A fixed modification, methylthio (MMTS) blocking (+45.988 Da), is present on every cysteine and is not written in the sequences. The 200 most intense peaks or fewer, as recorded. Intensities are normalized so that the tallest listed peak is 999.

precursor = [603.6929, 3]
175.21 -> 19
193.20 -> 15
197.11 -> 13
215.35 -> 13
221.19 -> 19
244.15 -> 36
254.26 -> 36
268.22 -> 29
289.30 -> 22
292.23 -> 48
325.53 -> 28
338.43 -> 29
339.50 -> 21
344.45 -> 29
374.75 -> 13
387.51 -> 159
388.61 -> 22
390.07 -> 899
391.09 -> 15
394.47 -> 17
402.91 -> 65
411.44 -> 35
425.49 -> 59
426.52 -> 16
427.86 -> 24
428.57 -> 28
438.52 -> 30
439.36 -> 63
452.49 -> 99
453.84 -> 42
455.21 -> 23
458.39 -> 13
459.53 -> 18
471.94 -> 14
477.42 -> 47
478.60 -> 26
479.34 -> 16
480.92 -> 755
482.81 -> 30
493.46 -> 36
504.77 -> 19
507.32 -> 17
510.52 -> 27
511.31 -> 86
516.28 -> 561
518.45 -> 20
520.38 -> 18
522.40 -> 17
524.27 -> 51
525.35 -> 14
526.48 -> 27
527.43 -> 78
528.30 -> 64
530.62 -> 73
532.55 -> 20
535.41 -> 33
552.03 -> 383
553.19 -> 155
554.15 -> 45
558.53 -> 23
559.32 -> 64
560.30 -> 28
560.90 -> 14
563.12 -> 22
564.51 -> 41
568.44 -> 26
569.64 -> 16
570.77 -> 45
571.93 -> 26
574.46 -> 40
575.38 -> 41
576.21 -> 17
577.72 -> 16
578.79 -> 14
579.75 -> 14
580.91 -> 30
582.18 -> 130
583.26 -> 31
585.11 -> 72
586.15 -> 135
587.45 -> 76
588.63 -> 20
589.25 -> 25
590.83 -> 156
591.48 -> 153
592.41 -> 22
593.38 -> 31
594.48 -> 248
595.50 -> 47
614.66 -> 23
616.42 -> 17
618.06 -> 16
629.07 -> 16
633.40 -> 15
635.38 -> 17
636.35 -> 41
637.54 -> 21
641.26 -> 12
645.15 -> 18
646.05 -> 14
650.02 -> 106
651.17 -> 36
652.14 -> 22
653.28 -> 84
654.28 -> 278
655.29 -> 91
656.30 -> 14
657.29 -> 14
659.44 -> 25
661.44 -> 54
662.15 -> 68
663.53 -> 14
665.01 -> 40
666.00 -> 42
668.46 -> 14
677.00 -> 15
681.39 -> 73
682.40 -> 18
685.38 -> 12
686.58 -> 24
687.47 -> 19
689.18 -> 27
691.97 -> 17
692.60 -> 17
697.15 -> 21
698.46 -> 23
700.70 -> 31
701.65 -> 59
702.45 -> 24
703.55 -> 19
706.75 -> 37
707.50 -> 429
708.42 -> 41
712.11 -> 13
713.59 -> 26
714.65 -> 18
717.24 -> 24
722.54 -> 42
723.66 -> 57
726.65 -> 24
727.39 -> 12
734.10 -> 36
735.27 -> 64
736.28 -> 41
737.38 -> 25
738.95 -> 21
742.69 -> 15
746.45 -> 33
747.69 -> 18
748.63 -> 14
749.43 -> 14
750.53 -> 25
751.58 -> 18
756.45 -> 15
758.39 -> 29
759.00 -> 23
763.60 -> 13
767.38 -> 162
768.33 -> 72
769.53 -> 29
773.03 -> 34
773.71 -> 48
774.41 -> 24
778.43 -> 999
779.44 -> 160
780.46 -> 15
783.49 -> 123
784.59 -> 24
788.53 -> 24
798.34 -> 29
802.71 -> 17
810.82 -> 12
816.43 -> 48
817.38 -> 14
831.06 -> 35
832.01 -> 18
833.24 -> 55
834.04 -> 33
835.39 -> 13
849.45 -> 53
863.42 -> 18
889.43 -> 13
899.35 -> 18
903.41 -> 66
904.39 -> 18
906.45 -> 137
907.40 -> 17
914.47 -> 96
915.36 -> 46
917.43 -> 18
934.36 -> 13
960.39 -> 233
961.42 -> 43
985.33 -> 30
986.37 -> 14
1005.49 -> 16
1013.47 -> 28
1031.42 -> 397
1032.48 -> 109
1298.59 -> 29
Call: TPVGAPIAPVGAPVAPVAPK
Probability: 90%
Not ruled out: none
Mods: none
Molecular formula: C85H141N21O22
Calculated mass: 1808.0560 Da
Cleavages seen: 9 of 19
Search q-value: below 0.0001
Organism: Bemisia tabaci
Ions assigned:
mz,ion
244.15,y2+
511.31,y5+
582.18,y6+
681.39,y7+
778.43,y8+
390.07,y8++
849.45,y9+
906.45,y10+
552.03,y12++
636.35,b7+
707.50,b8+
903.41,b10+
452.49,b10++
960.39,b11+
480.92,b11++
1031.42,b12+
516.28,b12++
1298.59,b15+
650.02,b15++
783.49,b18++
583.26,y6+ 13C
637.54,b7+ 13C
682.40,y7+ 13C
708.42,b8+ 13C
779.44,y8+ 13C
904.39,b10+ 13C
907.40,y10+ 13C
961.42,b11+ 13C
1032.48,b12+ 13C

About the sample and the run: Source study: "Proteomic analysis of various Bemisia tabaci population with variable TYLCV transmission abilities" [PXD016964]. Origin (species): Bemisia tabaci. Proteins were proteolysed with trypsin. The experiment used LTQ Orbitrap Velos as its mass spectrometer. The fragment scans are low resolution (about ±0.5 m/z).